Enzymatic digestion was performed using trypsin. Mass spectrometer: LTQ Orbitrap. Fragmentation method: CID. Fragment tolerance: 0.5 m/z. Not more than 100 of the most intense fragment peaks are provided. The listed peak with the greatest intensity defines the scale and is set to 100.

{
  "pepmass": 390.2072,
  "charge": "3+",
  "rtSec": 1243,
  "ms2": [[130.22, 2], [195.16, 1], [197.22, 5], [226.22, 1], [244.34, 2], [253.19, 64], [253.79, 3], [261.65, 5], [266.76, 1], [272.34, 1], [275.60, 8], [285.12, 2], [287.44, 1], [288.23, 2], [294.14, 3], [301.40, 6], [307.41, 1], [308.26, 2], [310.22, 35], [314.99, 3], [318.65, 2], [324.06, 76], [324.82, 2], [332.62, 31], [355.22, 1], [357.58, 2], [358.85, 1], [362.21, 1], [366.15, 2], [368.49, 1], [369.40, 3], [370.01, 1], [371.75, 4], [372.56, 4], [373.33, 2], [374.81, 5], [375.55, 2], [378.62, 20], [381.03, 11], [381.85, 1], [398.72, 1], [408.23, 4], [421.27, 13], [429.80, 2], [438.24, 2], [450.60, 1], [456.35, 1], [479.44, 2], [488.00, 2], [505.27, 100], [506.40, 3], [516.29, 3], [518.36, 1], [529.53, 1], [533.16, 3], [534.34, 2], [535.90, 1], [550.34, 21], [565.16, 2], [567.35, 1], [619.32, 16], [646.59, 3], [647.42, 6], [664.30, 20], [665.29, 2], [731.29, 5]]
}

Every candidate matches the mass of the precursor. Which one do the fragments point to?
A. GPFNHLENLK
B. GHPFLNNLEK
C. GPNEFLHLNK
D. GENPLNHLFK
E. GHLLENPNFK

E fits best. Tally of matched b and y ions: 2 for A, 3 for B, 2 for C, 5 for D and 17 for E.

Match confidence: high
Explained peaks: y4++ at 253.19; b5++ at 275.60; y2 at 294.14; b3 at 308.26; y5++ at 310.22; b6++ at 332.62; y6++ at 374.81; b7++ at 381.03; y3 at 408.23; b4 at 421.27; b8++ at 438.24; y4 at 505.27; y4 13C at 506.40; b5 at 550.34; y5 at 619.32; b6 at 664.30; b6 13C at 665.29